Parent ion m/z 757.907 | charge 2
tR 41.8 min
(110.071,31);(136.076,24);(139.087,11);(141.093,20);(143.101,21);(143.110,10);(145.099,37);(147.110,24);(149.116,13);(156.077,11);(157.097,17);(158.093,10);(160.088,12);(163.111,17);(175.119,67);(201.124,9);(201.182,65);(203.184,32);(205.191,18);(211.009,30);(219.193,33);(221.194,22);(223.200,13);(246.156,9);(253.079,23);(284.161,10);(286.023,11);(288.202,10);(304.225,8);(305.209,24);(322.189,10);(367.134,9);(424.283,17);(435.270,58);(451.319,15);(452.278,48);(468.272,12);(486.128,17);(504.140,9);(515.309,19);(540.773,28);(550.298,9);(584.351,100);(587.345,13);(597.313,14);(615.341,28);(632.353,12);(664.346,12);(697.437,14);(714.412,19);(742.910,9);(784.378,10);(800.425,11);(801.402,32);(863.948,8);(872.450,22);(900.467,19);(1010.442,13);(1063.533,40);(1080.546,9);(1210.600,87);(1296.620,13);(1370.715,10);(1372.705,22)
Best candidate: [+304.2054]-FYVHNDIFR
P(correct): 0.99
Other contenders: none close
Share of listed intensity explained: 36%
Backbone bonds with an ion: 8 of 8
Organism: Penaeus vannamei
Neutral mass: 1513.799 Da
Order not fixed by the main ion series: none
Fragment assignments:
(110.071,31) [imm H];(136.076,24) [imm Y];(139.087,11) [unknown];(141.093,20) [unknown];(143.101,21) [unknown];(143.110,10) [unknown];(145.099,37) [unknown];(147.110,24) [unknown];(149.116,13) [unknown];(156.077,11) [unknown];(157.097,17) [unknown];(158.093,10) [y1-NH3+];(160.088,12) [unknown];(163.111,17) [unknown];(175.119,67) [y1+];(201.124,9) [unknown];(201.182,65) [unknown];(203.184,32) [unknown];(205.191,18) [unknown];(211.009,30) [unknown];(219.193,33) [unknown];(221.194,22) [unknown];(223.200,13) [unknown];(246.156,9) [unknown];(253.079,23) [unknown];(284.161,10) [unknown];(286.023,11) [unknown];(288.202,10) [unknown];(304.225,8) [unknown];(305.209,24) [unknown];(322.189,10) [y2+];(367.134,9) [int HND];(424.283,17) [a1+];(435.270,58) [y3+];(451.319,15) [unknown];(452.278,48) [b1+];(468.272,12) [unknown];(486.128,17) [unknown];(504.140,9) [unknown];(515.309,19) [unknown];(540.773,28) [b6++];(550.298,9) [y4+];(584.351,100) [unknown];(587.345,13) [a2+];(597.313,14) [b7++];(615.341,28) [b2+];(632.353,12) [unknown];(664.346,12) [y5+];(697.437,14) [unknown];(714.412,19) [b3+];(742.910,9) [unknown];(784.378,10) [y6-NH3+];(800.425,11) [unknown];(801.402,32) [y6+];(863.948,8) [unknown];(872.450,22) [unknown];(900.467,19) [y7+];(1010.442,13) [unknown];(1063.533,40) [y8+];(1080.546,9) [b6+];(1210.600,87) [unknown];(1296.620,13) [unknown];(1370.715,10) [unknown];(1372.705,22) [unknown]

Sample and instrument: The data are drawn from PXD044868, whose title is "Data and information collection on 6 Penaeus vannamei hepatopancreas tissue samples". organism=Penaeus vannamei. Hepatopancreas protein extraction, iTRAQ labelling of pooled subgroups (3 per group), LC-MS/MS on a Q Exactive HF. The sample: material: hepatopancreas; treatment: white spot syndrome virus infection; time: 12 h post infection. Digest: trypsin. These spectra were measured on Q Exactive HF.